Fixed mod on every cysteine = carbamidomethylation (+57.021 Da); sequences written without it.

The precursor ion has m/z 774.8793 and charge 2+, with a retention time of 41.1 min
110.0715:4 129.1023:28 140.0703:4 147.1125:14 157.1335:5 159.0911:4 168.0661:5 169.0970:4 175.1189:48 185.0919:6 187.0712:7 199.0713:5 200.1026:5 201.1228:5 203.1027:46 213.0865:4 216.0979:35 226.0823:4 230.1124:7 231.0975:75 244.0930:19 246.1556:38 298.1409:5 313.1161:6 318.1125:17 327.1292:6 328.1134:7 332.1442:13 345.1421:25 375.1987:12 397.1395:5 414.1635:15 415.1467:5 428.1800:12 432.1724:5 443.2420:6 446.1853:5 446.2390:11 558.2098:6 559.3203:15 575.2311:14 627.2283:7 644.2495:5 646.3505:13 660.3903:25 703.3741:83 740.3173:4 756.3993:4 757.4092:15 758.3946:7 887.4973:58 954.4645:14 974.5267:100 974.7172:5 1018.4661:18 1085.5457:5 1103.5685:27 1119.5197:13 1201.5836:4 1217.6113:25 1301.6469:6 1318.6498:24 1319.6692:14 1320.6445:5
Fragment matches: 175.1189 [y(1) +R], 246.1556 [y(2) +A], 375.1987 [y(3) +E], 446.2390 [y(4) +A], 559.3203 [y(5) +I], 646.3505 [y(6) +S], 703.3741 [y(7) +G], 887.4973 [y(9) +IA], 974.5267 [y(10) +S], 1103.5685 [y(11) +E], 1217.6113 [y(12) +N], 1318.6498 [y(13) +T], 231.0975 [b(2) +TE], 332.1442 [b(3) +T], 446.1853 [b(4) +N], 575.2311 [b(5) +E], 756.3993 [y(8)-H2O], 213.0865 [b(2)-H2O], 428.1800 [b(4)-H2O], 558.2098 [b(5)-NH3], 644.2495 [b(6)-H2O], 203.1027 [a(2)], 201.1228 [int SI], 216.0979 [int TN], 226.0823 [int NE-H2O], 244.0930 [int NE], 327.1292 [int ETN-H2O], 345.1421 [int ETN], 432.1724 [int TNES]
Call: TETNESIAGSIAEAR, probability 99%
Mods: none | Molecular formula: C62H105N19O27 | Monoisotopic mass: 1547.7427 Da | Precursor mass error: +0.9 ppm | Bond coverage: 12 of 14 | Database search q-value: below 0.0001 | Species: Myxococcus xanthus | Neutral mass: 1547.744 Da | Residues the ladder does not order: T1-E2, I7-A8

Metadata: Species of origin: Myxococcus xanthus DK 1622. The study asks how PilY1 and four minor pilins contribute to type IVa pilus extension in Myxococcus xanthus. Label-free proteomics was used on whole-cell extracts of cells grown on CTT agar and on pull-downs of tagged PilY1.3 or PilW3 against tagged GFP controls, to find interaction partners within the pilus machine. The sample: strain: DK1622 derivative. Protease: trypsin. Instrument: Q Exactive.